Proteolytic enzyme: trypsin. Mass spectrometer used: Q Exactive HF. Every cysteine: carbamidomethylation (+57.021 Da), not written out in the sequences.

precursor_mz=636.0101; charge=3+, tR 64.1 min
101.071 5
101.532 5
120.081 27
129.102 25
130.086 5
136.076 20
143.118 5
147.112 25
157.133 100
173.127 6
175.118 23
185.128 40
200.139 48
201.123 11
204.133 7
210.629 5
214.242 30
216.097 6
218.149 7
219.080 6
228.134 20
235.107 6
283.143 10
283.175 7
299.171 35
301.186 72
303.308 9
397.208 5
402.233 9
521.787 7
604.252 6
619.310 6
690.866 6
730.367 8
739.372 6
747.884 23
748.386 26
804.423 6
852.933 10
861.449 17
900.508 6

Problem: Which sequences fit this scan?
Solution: AININTAGNHGVLTQTPGK
Estimated probability: 99%

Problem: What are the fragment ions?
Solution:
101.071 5 Q immonium
101.532 5 ?
120.081 27 ?
129.102 25 y1-H2O
130.086 5 y1-NH3
136.076 20 ?
143.118 5 ?
147.112 25 y1
157.133 100 a2
173.127 6 ?
175.118 23 ?
185.128 40 b2
200.139 48 int IN-CO
201.123 11 ?
204.133 7 y2
210.629 5 ?
214.242 30 ?
216.097 6 int NT
218.149 7 ?
219.080 6 ?
228.134 20 int IN
235.107 6 ?
283.143 10 ?
283.175 7 y3-H2O
299.171 35 b3
301.186 72 y3
303.308 9 ?
397.208 5 ?
402.233 9 y4
521.787 7 ?
604.252 6 ?
619.310 6 ?
690.866 6 y14++
730.367 8 ?
739.372 6 y15-NH3++
747.884 23 y15++
748.386 26 y15++ M+1
804.423 6 y16++
852.933 10 y17-NH3++
861.449 17 y17++
900.508 6 y9